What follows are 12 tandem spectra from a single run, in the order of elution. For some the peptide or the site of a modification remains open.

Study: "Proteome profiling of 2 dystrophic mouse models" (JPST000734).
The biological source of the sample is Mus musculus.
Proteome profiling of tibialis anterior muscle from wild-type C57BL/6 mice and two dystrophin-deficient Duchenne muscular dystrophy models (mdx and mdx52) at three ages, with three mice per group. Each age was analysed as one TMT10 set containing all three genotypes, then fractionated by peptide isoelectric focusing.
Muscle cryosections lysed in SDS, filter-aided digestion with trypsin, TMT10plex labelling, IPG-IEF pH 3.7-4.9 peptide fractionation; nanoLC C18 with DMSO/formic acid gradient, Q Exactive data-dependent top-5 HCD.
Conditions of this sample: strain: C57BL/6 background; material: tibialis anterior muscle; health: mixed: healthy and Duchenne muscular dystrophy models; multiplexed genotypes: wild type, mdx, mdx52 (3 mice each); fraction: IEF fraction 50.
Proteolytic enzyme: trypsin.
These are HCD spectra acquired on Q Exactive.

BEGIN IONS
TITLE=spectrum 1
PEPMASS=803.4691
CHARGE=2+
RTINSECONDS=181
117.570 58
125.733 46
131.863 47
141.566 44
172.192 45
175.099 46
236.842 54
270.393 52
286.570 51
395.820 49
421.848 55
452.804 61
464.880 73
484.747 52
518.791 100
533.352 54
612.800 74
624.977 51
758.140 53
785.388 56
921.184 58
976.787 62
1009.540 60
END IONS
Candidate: not identified

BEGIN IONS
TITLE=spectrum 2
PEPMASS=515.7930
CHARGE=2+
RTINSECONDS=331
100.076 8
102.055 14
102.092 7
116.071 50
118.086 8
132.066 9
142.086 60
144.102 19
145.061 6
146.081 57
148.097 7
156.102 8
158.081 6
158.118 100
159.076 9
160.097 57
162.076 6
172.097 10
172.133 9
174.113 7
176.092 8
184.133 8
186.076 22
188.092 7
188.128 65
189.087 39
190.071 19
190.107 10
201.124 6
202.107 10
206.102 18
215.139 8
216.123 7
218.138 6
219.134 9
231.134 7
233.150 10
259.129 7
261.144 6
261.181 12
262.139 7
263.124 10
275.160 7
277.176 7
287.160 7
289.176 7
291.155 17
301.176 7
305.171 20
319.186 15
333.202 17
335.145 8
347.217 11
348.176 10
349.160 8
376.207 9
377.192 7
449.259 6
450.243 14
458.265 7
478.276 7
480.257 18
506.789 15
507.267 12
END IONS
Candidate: no reliable match

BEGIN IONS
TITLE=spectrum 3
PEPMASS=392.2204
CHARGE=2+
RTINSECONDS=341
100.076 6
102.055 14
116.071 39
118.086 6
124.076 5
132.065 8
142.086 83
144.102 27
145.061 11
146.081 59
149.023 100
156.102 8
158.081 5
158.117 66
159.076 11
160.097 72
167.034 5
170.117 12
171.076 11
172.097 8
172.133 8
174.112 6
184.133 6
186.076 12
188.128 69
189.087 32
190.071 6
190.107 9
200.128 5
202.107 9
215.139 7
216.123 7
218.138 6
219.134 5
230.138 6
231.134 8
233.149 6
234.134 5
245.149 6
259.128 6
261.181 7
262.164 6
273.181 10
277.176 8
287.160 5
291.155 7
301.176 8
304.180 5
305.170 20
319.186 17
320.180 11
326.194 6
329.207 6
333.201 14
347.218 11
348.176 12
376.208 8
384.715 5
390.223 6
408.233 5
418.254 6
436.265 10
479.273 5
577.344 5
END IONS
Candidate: unknown

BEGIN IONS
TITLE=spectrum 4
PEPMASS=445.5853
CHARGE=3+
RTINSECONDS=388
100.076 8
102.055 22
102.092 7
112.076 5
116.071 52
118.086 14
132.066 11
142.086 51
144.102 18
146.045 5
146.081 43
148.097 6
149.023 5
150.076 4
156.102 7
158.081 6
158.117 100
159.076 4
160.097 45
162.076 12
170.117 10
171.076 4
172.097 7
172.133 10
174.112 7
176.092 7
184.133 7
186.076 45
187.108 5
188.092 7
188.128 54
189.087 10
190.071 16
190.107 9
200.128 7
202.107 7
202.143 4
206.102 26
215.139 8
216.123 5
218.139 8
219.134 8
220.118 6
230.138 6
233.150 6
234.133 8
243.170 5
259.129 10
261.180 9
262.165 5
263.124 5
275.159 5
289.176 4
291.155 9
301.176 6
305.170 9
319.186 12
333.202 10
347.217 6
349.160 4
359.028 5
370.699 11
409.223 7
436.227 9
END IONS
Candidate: no peptide assigned

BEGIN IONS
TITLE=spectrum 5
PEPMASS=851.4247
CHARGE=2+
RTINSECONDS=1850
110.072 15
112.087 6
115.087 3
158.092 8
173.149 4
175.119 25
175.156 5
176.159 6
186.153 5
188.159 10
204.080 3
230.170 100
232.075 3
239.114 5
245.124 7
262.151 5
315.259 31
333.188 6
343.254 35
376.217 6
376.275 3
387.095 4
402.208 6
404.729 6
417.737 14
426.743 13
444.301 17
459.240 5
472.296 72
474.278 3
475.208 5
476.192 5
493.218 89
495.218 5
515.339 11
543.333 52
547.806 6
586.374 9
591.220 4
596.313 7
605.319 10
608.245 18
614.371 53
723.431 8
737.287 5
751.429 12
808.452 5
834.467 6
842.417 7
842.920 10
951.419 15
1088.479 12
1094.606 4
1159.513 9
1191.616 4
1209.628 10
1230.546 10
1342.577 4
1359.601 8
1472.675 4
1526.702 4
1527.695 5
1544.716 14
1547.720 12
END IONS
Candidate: [TMT6plex]-LEAAHTLEDC[Carbamidomethyl]ASR
Confidence: 99%
Peak assignments: 110.072: imm(H), 112.087: imm(R-NH3), 158.092: y1-NH3, 175.119: y1, 204.080: C[Carbamidomethyl]A-CO internal, 230.170: tag ion, 232.075: C[Carbamidomethyl]A internal, 239.114: HT internal, 245.124: y2-NH3, 262.151: y2, 315.259: a1, 333.188: y3, 343.254: b1, 417.737: b6-H2O++, 426.743: b6++, 444.301: a2, 472.296: b2, 474.278: b7-H2O++, 475.208: y4-H2O, 476.192: y4-NH3, 493.218: y4, 515.339: a3, 543.333: b3, 547.806: b8++, 586.374: a4, 591.220: y5-NH3, 596.313: b9-H2O++, 605.319: b9++, 608.245: y5, 614.371: b4, 723.431: a5, 737.287: y6, 751.429: b5, 834.467: b6-H2O, 842.417: parent-H2O++, 842.920: parent-H2O++ iso1, 951.419: y8, 1088.479: y9, 1094.606: b8, 1159.513: y10, 1191.616: b9-H2O, 1209.628: b9, 1230.546: y11, 1342.577: y12-NH3, 1359.601: y12

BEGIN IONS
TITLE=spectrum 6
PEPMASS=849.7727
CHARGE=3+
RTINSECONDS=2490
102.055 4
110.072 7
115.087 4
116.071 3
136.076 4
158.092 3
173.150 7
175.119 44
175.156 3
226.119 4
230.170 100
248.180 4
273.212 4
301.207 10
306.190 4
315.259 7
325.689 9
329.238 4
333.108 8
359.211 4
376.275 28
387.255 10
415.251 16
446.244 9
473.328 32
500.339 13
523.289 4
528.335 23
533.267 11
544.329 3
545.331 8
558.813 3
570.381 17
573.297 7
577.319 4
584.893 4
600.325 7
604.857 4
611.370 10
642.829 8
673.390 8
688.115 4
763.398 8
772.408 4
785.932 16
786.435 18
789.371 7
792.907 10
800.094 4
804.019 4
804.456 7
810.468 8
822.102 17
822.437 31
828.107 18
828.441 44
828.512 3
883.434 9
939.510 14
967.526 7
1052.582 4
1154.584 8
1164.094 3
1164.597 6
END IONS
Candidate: no peptide assigned

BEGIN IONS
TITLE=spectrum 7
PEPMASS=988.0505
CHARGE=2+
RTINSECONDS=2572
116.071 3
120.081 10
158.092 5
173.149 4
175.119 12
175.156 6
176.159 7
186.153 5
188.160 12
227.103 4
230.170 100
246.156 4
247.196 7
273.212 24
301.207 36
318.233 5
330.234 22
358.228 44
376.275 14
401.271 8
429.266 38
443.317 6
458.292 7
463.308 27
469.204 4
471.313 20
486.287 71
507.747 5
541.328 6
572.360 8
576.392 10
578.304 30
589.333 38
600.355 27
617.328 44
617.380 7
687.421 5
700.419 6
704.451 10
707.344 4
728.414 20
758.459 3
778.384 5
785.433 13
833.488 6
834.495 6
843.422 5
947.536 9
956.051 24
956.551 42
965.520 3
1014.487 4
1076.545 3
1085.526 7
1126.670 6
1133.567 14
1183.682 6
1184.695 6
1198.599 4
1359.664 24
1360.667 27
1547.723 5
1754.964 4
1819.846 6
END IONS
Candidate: [TMT6plex]-QLEQGPM[Oxidation]IEQLSK[TMT6plex]
Confidence: 99%
Peak assignments: 230.170: tag ion, 330.234: a1, 358.228: b1, 376.275: y1, 443.317: a2, 463.308: y2, 471.313: b2, 572.360: a3, 576.392: y3, 600.355: b3, 687.421: y4-NH3, 700.419: a4, 704.451: y4, 728.414: b4, 785.433: b5, 833.488: y5, 834.495: y5 iso1, 956.051: parent-CH4SO++, 956.551: parent-CH4SO++ iso1, 965.520: b7-CH4SO, 1126.670: y8-CH4SO, 1183.682: y9-CH4SO, 1184.695: y9-CH4SO iso1
Further peaks fit a co-eluting peptide: [TMT6plex]-AQGMPEGGGALAEGFQAR (2+, m/z 988.50): 175.119: y1, 246.156: y2, 429.266: b2, 486.287: b3, 578.304: y5, 617.328: b4, 707.344: y6, 778.384: y7, 843.422: b6, 1014.487: b9, 1076.545: y11, 1085.526: b10, 1133.567: y12, 1359.664: y14, 1547.723: y16

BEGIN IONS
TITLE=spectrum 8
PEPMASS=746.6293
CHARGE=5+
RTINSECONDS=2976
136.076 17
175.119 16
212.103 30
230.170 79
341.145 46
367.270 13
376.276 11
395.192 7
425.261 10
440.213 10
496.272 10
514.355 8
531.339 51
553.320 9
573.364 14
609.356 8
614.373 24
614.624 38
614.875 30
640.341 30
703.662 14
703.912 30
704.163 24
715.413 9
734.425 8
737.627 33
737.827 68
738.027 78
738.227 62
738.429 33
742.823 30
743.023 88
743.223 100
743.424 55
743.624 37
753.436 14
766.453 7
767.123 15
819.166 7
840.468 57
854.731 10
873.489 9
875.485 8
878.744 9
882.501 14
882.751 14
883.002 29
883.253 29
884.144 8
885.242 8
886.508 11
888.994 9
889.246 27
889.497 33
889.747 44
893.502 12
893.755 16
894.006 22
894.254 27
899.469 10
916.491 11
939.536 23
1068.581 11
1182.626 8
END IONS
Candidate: not identified

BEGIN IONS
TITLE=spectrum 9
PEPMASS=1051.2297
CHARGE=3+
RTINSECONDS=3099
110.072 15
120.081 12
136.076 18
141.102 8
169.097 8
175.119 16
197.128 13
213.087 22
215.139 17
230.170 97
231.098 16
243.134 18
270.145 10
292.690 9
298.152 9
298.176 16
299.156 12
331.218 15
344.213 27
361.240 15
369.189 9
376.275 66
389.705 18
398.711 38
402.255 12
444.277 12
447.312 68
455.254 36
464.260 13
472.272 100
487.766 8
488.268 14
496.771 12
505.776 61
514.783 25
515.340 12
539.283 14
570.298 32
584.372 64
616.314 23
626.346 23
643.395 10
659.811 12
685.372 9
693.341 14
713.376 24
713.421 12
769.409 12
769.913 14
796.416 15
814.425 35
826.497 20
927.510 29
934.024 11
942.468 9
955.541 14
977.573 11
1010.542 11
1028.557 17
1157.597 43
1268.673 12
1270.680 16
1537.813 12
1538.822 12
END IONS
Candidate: no reliable match

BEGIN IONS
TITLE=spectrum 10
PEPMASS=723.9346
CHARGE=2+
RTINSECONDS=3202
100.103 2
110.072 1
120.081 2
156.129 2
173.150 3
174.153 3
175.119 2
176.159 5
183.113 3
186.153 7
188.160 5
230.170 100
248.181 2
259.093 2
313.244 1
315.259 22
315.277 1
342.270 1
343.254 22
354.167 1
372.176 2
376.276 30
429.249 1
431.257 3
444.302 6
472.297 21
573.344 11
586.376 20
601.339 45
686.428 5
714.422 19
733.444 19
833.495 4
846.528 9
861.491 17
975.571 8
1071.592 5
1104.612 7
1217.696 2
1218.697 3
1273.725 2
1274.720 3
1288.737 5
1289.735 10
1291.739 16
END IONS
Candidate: [TMT6plex]-LEEIYPPK[TMT6plex]
Confidence: 75%
Peak assignments: 230.170: tag ion, 259.093: EE internal, 315.259: a1, 343.254: b1, 354.167: EEI-H2O internal, 372.176: EEI internal, 376.276: y1, 444.302: a2, 472.297: b2, 573.344: a3, 601.339: b3, 686.428: a4, 714.422: b4, 733.444: y4, 846.528: y5, 975.571: y6, 1071.592: b7, 1104.612: y7

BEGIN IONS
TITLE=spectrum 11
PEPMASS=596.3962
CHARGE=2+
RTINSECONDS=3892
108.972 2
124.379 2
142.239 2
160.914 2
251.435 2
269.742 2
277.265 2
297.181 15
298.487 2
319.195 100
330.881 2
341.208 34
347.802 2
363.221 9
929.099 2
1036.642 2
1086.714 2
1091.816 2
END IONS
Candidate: unknown

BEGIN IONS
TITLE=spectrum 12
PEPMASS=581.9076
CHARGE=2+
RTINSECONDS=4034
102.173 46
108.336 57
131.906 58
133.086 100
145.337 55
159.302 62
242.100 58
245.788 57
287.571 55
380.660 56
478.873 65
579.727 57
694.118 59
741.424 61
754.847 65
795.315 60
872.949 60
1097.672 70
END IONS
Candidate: no confident match